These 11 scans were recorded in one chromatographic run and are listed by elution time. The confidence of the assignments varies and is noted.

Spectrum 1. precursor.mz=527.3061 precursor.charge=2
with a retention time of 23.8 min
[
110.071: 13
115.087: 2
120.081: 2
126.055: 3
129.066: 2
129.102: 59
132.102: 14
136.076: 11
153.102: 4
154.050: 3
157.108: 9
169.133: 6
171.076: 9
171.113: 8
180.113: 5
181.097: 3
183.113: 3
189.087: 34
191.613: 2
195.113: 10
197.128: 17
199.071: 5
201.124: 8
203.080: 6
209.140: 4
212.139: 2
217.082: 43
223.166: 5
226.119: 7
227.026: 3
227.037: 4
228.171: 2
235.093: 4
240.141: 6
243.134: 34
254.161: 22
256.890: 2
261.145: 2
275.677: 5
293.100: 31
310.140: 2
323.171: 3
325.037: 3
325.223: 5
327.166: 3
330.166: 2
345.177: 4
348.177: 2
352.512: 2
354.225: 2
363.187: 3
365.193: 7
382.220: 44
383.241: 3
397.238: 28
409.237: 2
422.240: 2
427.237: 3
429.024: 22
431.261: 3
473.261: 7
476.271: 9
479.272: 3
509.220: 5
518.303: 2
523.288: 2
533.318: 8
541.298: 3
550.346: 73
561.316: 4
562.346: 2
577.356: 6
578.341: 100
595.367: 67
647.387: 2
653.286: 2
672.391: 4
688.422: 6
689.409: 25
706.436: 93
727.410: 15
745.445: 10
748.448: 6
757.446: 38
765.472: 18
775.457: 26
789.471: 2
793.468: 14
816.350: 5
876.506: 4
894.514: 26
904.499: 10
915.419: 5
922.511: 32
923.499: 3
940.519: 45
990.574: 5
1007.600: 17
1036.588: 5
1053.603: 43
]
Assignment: RPQPVKSEL
Est. probability: 99%
Alternatives: n/a
Annotated peaks: 132.102 y1 | 261.145 y2 | 348.177 y3 | 476.271 y4 | 672.391 y6 | 254.161 b2 | 382.220 b3 | 479.272 b4 | 240.141 b4^2+ | 578.341 b5 | 706.436 b6 | 793.468 b7 | 397.238 b7^2+ | 922.511 b8 | 243.134 y2-18 | 330.166 y3-18 | 365.193 b3-17 | 561.316 b5-17 | 688.422 b6-18 | 689.409 b6-17 | 775.457 b7-18 | 904.499 b8-18 | 354.225 a3 | 550.346 a5 | 765.472 a7 | 894.514 a8 | 518.303 p-18^2+ | 1053.603 p | 323.171 int PQP | 325.223 int PVK | 327.166 int KSE-18 | 345.177 int KSE | 422.240 int PQPV | 541.298 int PVKSE

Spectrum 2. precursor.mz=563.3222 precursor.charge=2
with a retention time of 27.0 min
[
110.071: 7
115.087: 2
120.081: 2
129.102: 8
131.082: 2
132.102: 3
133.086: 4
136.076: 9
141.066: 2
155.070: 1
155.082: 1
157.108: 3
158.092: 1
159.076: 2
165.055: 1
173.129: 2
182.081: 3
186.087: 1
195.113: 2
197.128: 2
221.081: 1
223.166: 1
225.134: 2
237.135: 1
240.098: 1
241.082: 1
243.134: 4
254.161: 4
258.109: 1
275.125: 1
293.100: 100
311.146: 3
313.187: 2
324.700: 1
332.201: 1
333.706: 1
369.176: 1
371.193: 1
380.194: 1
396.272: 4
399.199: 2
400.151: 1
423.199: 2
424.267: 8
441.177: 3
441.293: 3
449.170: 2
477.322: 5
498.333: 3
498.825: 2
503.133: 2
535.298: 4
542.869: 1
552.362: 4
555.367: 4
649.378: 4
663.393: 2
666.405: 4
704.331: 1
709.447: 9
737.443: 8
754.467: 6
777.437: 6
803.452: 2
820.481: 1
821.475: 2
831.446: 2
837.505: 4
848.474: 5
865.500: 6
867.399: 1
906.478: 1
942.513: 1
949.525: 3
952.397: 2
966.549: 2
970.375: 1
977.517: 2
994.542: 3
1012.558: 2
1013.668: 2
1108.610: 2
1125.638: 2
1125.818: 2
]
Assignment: RPGIKNAQEL
Est. probability: 99%
Alternatives: n/a
Annotated peaks: 132.102 y1 | 254.161 b2 | 424.267 b4 | 552.362 b5 | 666.405 b6 | 333.706 b6^2+ | 737.443 b7 | 865.500 b8 | 994.542 b9 | 243.134 y2-18 | 371.193 y3-18 | 237.135 b2-17 | 649.378 b6-17 | 324.700 b6-18^2+ | 848.474 b8-17 | 977.517 b9-17 | 396.272 a4 | 709.447 a7 | 837.505 a8 | 966.549 a9 | 1125.638 p

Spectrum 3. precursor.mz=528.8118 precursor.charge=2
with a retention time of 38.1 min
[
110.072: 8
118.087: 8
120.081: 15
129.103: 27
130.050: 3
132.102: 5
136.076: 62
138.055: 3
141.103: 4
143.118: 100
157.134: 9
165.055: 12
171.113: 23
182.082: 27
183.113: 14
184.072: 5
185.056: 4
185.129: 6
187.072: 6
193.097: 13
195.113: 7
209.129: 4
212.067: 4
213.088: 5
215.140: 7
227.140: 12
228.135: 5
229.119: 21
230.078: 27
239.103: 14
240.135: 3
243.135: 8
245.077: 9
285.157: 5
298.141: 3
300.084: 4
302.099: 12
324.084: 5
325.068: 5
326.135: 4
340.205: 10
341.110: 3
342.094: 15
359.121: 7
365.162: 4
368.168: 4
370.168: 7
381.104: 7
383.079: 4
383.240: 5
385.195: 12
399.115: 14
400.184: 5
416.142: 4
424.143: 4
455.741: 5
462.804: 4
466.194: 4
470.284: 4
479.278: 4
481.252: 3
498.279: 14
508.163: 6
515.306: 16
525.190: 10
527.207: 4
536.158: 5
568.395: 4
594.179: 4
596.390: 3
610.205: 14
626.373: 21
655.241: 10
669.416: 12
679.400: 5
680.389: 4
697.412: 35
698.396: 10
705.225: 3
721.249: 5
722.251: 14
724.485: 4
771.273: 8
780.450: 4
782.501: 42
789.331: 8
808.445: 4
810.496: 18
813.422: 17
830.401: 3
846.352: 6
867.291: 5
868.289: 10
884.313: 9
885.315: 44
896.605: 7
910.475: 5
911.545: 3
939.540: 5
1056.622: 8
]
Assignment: NNRIKALEV
Est. probability: 95%
Alternatives: n/a
Annotated peaks: 118.087 y1 | 385.195 b3 | 498.279 b4 | 626.373 b5 | 697.412 b6 | 810.496 b7 | 939.540 b8 | 229.119 y2-18 | 212.067 b2-17 | 368.168 b3-17 | 481.252 b4-17 | 679.400 b6-18 | 680.389 b6-17 | 340.205 b6-18^2+ | 470.284 a4 | 669.416 a6 | 782.501 a7 | 911.545 a8 | 1056.622 p

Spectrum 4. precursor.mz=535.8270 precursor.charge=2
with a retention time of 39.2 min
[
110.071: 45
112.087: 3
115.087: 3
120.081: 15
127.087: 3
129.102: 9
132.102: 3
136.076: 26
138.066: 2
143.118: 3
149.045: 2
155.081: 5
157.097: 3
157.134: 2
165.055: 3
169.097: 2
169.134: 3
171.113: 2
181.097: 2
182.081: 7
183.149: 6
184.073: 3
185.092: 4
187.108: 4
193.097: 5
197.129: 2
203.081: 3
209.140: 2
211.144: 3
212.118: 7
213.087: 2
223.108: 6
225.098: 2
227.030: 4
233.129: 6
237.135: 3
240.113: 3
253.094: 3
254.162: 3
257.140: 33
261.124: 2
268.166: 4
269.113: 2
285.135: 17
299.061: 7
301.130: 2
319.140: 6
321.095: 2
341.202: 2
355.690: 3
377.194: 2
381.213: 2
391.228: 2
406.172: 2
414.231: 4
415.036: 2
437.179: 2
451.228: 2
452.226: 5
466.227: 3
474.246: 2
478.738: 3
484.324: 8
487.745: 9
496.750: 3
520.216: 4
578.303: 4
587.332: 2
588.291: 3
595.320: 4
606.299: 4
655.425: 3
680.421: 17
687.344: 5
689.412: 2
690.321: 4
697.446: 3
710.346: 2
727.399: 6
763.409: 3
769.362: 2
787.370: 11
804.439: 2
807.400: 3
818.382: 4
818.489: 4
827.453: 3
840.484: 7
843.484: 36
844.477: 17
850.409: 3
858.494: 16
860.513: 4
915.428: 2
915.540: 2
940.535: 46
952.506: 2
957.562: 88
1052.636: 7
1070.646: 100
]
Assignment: LPYGRPRVL
Est. probability: 99%
Alternatives: n/a
Annotated peaks: 132.102 y1 | 484.324 y4 | 697.446 y6 | 860.513 y7 | 957.562 y8 | 211.144 b2 | 587.332 b5 | 840.484 b7 | 680.421 y6-17 | 843.484 y7-17 | 940.535 y8-17 | 183.149 a2 | 1070.646 p | 377.194 int YGR | 474.246 int PYGR | 727.399 int PYGRPR | 112.087 immonium R-17 | 136.076 immonium Y

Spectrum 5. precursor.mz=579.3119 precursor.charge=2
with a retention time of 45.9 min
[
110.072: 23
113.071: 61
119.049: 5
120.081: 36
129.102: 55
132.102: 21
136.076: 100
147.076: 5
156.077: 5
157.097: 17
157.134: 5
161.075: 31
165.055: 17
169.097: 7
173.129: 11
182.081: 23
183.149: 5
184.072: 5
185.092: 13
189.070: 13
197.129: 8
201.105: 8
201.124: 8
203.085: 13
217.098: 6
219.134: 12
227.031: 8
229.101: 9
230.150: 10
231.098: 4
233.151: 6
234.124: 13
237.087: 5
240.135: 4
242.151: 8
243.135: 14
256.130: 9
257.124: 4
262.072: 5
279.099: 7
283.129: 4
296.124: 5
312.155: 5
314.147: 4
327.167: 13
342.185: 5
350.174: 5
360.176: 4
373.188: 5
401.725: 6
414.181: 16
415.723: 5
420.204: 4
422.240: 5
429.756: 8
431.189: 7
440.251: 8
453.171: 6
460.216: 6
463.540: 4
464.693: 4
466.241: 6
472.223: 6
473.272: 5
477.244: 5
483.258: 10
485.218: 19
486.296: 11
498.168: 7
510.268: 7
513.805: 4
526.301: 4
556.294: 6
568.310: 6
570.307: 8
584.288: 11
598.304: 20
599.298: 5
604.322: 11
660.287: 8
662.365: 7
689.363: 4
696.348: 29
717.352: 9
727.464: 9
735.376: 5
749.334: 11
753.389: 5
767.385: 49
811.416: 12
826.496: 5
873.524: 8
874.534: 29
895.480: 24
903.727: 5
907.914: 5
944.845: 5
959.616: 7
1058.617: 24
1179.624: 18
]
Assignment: SPAALQGQVSSL
Est. probability: 90%
Alternatives: n/a
Annotated peaks: 132.102 y1 | 219.134 y2 | 185.092 b2 | 256.130 b3 | 327.167 b4 | 440.251 b5 | 568.310 b6 | 753.389 b8 | 201.124 y2-18 | 422.240 b5-18 | 735.376 b8-18 | 157.097 a2 | 570.307 p-18^2+

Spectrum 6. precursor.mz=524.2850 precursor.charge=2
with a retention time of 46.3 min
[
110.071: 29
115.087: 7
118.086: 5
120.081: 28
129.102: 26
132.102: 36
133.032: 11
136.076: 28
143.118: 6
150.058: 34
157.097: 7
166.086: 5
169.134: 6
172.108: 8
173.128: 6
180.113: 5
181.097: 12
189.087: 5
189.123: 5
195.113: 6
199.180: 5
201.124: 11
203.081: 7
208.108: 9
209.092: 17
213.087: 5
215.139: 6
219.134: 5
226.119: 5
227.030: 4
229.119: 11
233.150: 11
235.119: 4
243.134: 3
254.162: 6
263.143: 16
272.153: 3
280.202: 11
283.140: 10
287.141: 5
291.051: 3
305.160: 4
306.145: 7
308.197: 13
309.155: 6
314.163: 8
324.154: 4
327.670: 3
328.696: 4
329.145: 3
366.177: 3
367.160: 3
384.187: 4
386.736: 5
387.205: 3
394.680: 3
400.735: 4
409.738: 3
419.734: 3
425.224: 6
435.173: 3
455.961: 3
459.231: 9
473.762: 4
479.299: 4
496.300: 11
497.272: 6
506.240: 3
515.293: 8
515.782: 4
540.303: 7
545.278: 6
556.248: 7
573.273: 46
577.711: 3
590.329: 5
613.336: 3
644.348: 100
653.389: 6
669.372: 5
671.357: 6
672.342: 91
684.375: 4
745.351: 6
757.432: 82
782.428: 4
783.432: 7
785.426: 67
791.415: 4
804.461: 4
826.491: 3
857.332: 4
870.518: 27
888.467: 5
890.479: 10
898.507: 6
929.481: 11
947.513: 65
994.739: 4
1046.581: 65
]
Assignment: TSNRNVILM
Est. probability: 98%
Alternatives: n/a
Annotated peaks: 150.058 y1 | 263.143 y2 | 473.762 y8^2+ | 189.087 b2 | 459.231 b4 | 573.273 b5 | 287.141 b5^2+ | 672.342 b6 | 785.426 b7 | 898.507 b8 | 929.481 y8-17 | 556.248 b5-17 | 327.670 b6-18^2+ | 545.278 a5 | 644.348 a6 | 757.432 a7 | 870.518 a8

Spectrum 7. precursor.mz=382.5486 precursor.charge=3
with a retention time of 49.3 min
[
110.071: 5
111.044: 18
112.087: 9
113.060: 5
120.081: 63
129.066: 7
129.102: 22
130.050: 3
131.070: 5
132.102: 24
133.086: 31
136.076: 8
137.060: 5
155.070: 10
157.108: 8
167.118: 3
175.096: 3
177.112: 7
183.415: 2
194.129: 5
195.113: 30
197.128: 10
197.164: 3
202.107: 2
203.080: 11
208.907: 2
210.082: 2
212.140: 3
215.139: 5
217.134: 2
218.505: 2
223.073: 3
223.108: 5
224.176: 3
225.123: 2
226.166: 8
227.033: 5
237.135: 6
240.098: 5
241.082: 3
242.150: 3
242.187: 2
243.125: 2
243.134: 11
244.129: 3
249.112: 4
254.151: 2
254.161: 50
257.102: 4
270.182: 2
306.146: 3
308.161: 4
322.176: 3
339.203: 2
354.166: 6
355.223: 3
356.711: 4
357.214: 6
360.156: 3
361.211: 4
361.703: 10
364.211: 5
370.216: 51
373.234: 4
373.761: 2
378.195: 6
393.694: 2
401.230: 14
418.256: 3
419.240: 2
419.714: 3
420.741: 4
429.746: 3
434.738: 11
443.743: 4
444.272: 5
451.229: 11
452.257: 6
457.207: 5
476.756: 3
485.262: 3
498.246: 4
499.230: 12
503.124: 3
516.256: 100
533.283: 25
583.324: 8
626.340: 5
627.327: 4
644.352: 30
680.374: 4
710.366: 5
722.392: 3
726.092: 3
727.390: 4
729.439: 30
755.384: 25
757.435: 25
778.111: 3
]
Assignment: RPFDKLEQL
Est. probability: 99%
Alternatives: n/a
Annotated peaks: 132.102 y1 | 254.161 b2 | 401.230 b3 | 516.256 b4 | 644.352 b5 | 757.435 b6 | 443.743 b7^2+ | 242.150 y2-18 | 243.134 y2-17 | 485.262 y4-17 | 237.135 b2-17 | 498.246 b4-18 | 499.230 b4-17 | 626.340 b5-18 | 627.327 b5-17 | 370.216 b6-18^2+ | 434.738 b7-18^2+ | 226.166 a2 | 373.234 a3 | 729.439 a6 | 242.187 int KL | 244.129 int DK | 357.214 int DKL | 360.156 int PFD | 112.087 immonium R-17 | 120.081 immonium F

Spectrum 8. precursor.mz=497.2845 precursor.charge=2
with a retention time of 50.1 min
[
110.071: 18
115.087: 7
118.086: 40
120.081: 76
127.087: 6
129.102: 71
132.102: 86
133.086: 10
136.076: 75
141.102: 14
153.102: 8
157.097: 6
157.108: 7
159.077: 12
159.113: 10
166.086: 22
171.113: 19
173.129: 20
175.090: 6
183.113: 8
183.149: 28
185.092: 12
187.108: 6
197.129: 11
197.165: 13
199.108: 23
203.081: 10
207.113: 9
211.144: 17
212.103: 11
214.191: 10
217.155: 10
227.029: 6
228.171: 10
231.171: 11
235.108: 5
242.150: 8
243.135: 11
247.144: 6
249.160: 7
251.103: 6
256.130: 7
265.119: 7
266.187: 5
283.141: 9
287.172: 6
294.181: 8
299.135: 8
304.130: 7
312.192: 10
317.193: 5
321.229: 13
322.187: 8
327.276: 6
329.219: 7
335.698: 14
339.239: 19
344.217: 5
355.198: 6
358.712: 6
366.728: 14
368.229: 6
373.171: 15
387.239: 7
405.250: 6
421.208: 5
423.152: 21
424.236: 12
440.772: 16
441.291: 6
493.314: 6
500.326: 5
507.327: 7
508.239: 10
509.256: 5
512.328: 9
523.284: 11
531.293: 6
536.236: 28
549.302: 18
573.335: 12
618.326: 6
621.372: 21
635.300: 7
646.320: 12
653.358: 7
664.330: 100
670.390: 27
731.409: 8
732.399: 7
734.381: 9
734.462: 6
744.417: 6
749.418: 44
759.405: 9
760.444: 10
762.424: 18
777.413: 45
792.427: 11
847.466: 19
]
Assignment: KIYSGDLVV
Est. probability: 90%
Alternatives: n/a
Annotated peaks: 118.086 y1 | 217.155 y2 | 405.250 b3 | 549.302 b5 | 664.330 b6 | 777.413 b7 | 387.239 b3-18 | 531.293 b5-18 | 646.320 b6-18 | 759.405 b7-18 | 214.191 a2 | 749.418 a7 | 373.171 int SGDL | 421.208 int IYSG | 423.152 int YSGD | 136.076 immonium Y

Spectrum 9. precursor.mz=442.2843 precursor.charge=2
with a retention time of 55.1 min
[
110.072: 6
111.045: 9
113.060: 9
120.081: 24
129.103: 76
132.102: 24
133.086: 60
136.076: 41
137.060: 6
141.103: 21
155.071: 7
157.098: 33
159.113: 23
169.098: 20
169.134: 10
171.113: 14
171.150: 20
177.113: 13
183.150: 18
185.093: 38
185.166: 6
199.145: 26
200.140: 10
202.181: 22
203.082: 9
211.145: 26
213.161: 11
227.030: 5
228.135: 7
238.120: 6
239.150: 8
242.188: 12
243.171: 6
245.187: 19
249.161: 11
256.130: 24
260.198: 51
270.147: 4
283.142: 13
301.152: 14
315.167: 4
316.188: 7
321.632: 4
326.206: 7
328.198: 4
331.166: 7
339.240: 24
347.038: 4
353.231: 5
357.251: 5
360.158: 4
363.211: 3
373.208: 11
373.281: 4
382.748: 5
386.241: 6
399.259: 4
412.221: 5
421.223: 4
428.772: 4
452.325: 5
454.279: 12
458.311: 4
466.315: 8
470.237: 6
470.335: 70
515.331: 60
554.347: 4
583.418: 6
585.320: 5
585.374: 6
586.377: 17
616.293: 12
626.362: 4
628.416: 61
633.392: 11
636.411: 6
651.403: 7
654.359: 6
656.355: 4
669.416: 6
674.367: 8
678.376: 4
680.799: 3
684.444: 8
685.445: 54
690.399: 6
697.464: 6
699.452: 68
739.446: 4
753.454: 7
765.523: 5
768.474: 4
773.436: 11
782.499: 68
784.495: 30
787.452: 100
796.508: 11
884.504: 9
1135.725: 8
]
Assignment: VSNIPLKL
Est. probability: 99%
Alternatives: n/a
Annotated peaks: 132.102 y1 | 260.198 y2 | 373.281 y3 | 470.335 y4 | 583.418 y5 | 697.464 y6 | 784.495 y7 | 301.152 b3 | 242.188 y2-18 | 243.171 y2-17 | 452.325 y4-18 | 169.098 b2-18 | 283.142 b3-18 | 159.113 a2
Probable co-eluting peptide: SPALGLRGL, 2+, precursor 442.27. Ions: 185.093 b2 | 256.130 b3 | 458.311 y4 | 515.331 y5 | 628.416 y6 | 699.452 y7 | 796.508 y8

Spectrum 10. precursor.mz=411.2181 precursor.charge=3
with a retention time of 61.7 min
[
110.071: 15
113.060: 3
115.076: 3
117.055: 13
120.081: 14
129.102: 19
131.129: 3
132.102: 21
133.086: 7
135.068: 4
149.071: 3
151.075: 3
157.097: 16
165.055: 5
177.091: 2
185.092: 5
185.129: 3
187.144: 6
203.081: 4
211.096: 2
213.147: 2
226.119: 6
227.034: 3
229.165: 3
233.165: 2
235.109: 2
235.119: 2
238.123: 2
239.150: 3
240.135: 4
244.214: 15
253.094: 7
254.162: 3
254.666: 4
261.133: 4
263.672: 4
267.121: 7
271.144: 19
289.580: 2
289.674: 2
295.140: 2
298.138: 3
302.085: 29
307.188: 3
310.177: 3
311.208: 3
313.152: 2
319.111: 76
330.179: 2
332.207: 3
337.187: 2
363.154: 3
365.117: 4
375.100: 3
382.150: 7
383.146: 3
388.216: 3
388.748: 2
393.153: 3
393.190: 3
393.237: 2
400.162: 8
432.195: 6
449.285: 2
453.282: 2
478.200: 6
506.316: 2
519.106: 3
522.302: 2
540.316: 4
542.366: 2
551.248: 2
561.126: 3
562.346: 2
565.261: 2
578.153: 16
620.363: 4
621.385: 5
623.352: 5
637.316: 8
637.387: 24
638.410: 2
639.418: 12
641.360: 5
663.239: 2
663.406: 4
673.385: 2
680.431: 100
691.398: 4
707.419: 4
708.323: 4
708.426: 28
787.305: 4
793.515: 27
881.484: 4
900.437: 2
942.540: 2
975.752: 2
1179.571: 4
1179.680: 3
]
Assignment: none found

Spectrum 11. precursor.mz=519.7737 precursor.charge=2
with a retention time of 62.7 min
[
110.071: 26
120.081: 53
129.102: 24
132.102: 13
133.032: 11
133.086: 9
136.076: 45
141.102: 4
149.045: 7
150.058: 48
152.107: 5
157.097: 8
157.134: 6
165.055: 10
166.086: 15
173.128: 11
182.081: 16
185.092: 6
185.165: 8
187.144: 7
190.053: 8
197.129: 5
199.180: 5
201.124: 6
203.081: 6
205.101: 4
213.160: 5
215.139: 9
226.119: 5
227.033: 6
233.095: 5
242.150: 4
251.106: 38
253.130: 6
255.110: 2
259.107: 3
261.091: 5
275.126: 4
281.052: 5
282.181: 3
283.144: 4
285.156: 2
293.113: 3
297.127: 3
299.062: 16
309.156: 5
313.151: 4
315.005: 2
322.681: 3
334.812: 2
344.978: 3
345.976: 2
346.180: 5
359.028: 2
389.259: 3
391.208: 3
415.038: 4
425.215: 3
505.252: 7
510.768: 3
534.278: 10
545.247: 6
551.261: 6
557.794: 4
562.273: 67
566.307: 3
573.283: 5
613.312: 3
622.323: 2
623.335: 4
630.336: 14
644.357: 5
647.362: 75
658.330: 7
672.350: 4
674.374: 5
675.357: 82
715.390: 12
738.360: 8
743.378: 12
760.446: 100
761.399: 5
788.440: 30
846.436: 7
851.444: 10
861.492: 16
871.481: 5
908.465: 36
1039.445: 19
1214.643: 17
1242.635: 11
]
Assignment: RSFNGLLTM
Est. probability: 95%
Alternatives: n/a
Annotated peaks: 150.058 y1 | 251.106 y2 | 391.208 b3 | 505.252 b4 | 253.130 b4^2+ | 562.273 b5 | 675.357 b6 | 788.440 b7 | 233.095 y2-18 | 346.180 y3-18 | 545.247 b5-17 | 658.330 b6-17 | 871.481 b8-18 | 534.278 a5 | 647.362 a6 | 760.446 a7 | 510.768 p-18^2+ | 285.156 int NGL | 120.081 immonium F

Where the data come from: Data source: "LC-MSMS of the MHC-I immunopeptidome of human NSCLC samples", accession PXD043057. Species sampled: Homo sapiens. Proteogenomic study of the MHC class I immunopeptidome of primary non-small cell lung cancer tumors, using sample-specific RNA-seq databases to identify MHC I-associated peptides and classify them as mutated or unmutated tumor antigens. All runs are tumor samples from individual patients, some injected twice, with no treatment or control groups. Recorded for this sample: material: lung tumor tissue; clinical group: non-small cell lung carcinoma; extract: MHC class I immunoprecipitation (W6/32), eluted peptides. Data were acquired on peptides that had not been treated with a protease. Source instrument: orbitrap.